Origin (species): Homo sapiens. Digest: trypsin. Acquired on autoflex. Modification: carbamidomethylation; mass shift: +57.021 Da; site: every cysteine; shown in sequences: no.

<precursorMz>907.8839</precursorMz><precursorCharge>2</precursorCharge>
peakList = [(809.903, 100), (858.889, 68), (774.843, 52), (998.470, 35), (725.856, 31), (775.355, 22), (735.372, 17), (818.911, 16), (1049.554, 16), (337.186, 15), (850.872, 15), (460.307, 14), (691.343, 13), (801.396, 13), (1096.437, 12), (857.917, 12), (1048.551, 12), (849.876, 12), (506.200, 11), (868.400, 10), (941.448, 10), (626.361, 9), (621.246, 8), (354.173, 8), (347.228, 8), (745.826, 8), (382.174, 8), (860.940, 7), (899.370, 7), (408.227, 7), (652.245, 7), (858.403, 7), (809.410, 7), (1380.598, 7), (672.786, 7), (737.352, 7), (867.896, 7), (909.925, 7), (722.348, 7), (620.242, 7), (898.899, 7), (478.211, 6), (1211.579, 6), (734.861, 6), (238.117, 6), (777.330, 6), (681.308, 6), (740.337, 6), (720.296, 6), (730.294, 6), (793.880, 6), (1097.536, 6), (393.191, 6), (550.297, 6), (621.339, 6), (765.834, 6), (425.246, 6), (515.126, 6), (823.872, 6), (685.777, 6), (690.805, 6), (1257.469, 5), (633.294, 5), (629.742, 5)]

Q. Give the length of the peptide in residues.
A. 16 residues.

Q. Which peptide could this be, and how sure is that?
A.
1. APS[Phospho]VANVGS[Phospho]HCDLSLK (almost certain, 99%)

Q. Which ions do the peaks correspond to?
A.
m/z 347.228: y3
m/z 460.307: y4
m/z 735.372: y6
m/z 1096.437: y9
m/z 1380.598: y12
m/z 690.805: y12^2
m/z 740.337: y13^2
m/z 506.200: b5
m/z 620.242: b6
m/z 941.448: y8-H3PO4
m/z 998.470: y9-H3PO4
m/z 1097.536: y10-H3PO4
m/z 1211.579: y11-H3PO4
m/z 691.343: y13-H3PO4^2
m/z 774.843: y14-H3PO4^2
m/z 238.117: b3-H3PO4
m/z 337.186: b4-H3PO4
m/z 408.227: b5-H3PO4
m/z 621.339: b7-H3PO4
m/z 1257.469: b12-H3PO4
m/z 685.777: b13-H3PO4^2
m/z 858.889: p-H3PO4^2
m/z 899.370: p-NH3^2

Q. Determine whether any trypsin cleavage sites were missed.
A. There are none.

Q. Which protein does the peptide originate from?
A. Filamin-A (FLNA, P21333), residues 2150 to 2165.